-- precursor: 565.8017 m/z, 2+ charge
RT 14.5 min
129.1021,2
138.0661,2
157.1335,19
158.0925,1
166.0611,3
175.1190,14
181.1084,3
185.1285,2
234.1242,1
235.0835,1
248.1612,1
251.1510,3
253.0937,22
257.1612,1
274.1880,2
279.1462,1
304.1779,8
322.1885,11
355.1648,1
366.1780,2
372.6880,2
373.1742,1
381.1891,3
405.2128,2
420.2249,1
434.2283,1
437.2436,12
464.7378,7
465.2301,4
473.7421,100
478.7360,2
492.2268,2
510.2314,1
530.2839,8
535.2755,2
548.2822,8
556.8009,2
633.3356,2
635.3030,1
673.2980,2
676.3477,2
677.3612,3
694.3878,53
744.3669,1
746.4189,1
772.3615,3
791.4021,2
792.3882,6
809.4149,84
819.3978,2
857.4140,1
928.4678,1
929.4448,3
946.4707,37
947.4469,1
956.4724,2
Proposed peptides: {"AIHDKEYVR": "99%"}
Elemental formula: C50H79N15O15
Monoisotopic mass: 1129.5880 Da
Cleavages seen: 7 of 8
Source protein: Alpha-aminoadipic semialdehyde synthase, mitochondrial (Aass, Q99K67)
Location: 66-74
Protein's organism: Mus musculus
Precursor neutral mass: 1129.589 Da
Order not shown by the fragments: K5-E6
Peak assignments: 175.12 y1, 274.19 y2, 437.24 y3, 694.39 y5, 809.41 y6, 405.21 y6^2, 946.47 y7, 473.74 y7^2, 530.28 y8^2, 185.13 b2, 322.19 b3, 857.41 b7, 956.47 b8, 158.09 y1-17, 257.16 y2-17, 420.22 y3-17, 677.36 y5-17, 791.40 y6-18, 792.39 y6-17, 928.47 y7-18, 929.44 y7-17, 464.74 y7-18^2, 465.23 y7-17^2, 304.18 b3-18, 548.28 b5-17, 676.35 b6-18, 157.13 a2, 556.80 parent-18^2, 251.15 internal-IH, 253.09 internal-HD, 366.18 internal-IHD, 373.17 internal-DKE, 381.19 internal-HDK, 510.23 internal-HDKE

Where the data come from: Organism(s): Mus musculus. Experimental condition: material: liver; extract: carbamyl-lysine peptide immunoenrichment. Proteolysis: trypsin. Instrument: Orbitrap Fusion Lumos (fragmentation by HCD).